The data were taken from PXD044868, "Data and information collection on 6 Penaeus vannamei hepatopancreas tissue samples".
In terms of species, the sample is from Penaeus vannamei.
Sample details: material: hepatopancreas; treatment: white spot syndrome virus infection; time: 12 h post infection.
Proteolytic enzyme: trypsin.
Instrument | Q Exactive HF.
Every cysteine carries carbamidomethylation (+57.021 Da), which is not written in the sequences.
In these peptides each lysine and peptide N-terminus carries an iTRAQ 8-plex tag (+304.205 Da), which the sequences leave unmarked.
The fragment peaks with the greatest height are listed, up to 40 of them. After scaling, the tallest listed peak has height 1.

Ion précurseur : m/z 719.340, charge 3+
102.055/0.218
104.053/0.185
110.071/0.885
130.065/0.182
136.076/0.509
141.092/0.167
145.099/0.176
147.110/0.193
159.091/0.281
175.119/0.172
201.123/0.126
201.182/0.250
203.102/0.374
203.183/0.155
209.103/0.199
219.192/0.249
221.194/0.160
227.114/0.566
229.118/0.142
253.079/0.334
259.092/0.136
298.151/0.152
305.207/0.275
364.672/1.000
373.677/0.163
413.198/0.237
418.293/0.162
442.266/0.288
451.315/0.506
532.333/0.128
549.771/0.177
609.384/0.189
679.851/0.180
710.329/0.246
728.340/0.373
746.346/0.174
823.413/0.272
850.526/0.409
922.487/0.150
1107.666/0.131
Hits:
- HCGSPPWMLEDMLAHA (moderate, 70%)
Measured neutral mass: 2154.998 Da
Marked peaks:
102.055 → E immonium
104.053 → M immonium
110.071 → H immonium
159.091 → W immonium
209.103 → y2-H2O
227.114 → y2
298.151 → y3
305.207 → whole tag
364.672 → b4-H2O++
373.677 → b4++
413.198 → b5-H2O++
442.266 → b1
728.340 → b4-H2O
746.346 → b4